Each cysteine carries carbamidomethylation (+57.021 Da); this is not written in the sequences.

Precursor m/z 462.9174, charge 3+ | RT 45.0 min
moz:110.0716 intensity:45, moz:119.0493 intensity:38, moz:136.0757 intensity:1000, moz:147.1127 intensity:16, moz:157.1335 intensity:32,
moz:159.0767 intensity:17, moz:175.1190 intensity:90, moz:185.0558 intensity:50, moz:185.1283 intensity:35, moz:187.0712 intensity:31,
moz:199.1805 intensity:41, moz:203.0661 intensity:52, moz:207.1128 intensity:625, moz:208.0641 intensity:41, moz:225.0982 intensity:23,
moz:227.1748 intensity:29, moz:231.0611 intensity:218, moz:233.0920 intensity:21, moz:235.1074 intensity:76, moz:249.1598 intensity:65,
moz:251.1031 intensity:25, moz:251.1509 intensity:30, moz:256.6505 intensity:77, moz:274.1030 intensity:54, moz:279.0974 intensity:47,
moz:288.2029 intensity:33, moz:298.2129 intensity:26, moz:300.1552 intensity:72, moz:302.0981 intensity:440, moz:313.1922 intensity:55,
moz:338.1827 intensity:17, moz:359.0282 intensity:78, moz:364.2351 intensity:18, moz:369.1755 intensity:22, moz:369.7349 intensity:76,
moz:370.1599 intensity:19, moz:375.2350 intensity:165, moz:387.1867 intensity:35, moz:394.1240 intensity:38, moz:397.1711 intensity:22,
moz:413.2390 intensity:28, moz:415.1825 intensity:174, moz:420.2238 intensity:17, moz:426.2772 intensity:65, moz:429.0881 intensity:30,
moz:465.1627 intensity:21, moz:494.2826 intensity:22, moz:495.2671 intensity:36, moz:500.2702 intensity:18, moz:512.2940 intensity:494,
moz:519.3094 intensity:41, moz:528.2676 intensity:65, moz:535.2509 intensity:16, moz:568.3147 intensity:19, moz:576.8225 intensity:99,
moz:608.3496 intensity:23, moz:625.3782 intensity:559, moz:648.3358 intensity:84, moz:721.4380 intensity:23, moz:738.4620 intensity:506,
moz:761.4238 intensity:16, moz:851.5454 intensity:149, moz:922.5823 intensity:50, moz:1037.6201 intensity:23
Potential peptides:
1. AYDDALLIHSLR	99%
Formula: C62H99N17O19
Monoisotopic mass: 1385.7303 Da
Error: +0.0 ppm
Species: Homo sapiens
Measured neutral mass: 1385.730 Da
Residues the ladder does not order: A1-Y2
Fragment ions:
y1 175.12
y2 288.20
y3 375.24
y4 512.29
y4++ 256.65
y5 625.38
y5++ 313.19
y6 738.46
y6++ 369.73
y7 851.55
y7++ 426.28
y8 922.58
y9++ 519.31
y10++ 576.82
b2 235.11
b4 465.16
y4-H2O 494.28
y4-NH3 495.27
y5-NH3 608.35
y6-NH3 721.44
y10-NH3++ 568.31
a2 207.11
internal AL-CO 157.13
internal DA-CO 159.08
internal AL 185.13
internal DA 187.07
internal LL-CO 199.18
internal DD-CO 203.07
internal HS 225.10
internal LL 227.17
internal DD 231.06
internal YD-CO 251.10
internal IH 251.15
internal YD 279.10
internal ALL 298.21
internal DAL 300.16
internal DDA 302.10
internal IHS 338.18
internal LIH 364.24
internal YDD 394.12
internal DALL 413.24
internal DDAL 415.18
H immonium 110.07
Y immonium 136.08

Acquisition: Species sampled: Homo sapiens. For these spectra the fragmentation method was HCD.